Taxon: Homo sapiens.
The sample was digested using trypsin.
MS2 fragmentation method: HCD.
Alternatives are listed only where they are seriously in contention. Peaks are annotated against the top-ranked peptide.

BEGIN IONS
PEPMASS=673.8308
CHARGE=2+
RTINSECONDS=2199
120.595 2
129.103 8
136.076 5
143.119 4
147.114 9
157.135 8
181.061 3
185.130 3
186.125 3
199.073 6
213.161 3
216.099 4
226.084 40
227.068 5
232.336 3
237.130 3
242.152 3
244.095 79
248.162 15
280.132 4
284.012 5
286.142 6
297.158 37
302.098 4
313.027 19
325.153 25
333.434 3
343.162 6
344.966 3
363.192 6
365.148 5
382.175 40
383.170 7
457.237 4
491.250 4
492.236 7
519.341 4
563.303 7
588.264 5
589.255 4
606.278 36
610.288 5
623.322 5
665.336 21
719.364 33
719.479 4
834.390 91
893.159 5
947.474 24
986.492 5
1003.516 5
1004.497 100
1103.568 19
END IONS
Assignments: y1 +K (147.114), y2 +T (248.162), y3 +N[Deamidated] (363.192), y4 +E (492.236), y5 +N (606.278), y6 +I (719.364), y7 +D (834.390), y8 +L (947.474), y9 +G (1004.497), y10 +V (1103.568), b2 +EN (244.095), b3 +V (343.162), y1-H2O (129.103), y5-H2O (588.264), y5-NH3 (589.255), y9-H2O (986.492), b2-H2O (226.084), b2-NH3 (227.068), b3-H2O (325.153), b4-H2O (382.175), b6-H2O (610.288), a2 (216.099), internal GLD (286.142)
Candidates:
  ENVGLDINEN[Deamidated]TK [98%]
Modified residues: deamidation on N10; Calculated monoisotopic mass: 1345.6361 Da; Intensity explained: 75%; Cleavages seen: 10 of 11; From protein: DENN domain-containing protein 2C (DENND2C, Q68D51)